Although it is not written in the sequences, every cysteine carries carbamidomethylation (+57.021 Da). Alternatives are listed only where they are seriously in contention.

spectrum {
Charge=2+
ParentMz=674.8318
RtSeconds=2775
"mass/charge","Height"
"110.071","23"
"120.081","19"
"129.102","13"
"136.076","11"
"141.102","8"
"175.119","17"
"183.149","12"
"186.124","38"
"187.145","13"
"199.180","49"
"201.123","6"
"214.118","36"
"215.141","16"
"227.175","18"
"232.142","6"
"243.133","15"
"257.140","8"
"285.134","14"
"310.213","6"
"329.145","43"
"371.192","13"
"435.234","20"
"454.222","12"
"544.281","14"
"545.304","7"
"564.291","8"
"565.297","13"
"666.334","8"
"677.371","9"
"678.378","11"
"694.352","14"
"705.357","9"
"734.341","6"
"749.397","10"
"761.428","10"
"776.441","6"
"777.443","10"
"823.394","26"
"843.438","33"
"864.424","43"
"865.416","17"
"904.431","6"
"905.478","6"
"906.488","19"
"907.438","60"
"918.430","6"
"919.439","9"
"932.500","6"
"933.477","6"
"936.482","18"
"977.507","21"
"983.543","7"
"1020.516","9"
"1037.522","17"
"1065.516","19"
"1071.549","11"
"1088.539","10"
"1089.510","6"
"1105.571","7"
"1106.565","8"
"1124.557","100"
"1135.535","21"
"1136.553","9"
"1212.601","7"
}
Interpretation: NVDIPM(+15.99)LDPYR (confidence 99%)
Chemical formula: C59H93N15O19S
Share of listed intensity explained: 29%
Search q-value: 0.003
Protein match: A-kinase anchor protein 17A (AKAP17A, Q02040)
Location: 186-196
Organism: Homo sapiens
Peak assignments: {"y_7": 907.438, "b_3": 329.145, "a_2": 186.124, "b_2": 214.118, "y_7-CH4SO": 843.438, "y_9": 1135.535, "y_3": 435.234, "y_1": 175.119, "y_7++": 454.222, "y_9-CH4SO": 1071.549, "imm Y": 136.076, "y_8": 1020.516}

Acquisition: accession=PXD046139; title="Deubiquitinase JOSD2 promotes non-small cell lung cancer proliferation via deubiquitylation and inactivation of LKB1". The sample was sourced from Homo sapiens. The digesting enzyme was trypsin. Note that the data were acquired on Q Exactive Plus with HCD fragmentation.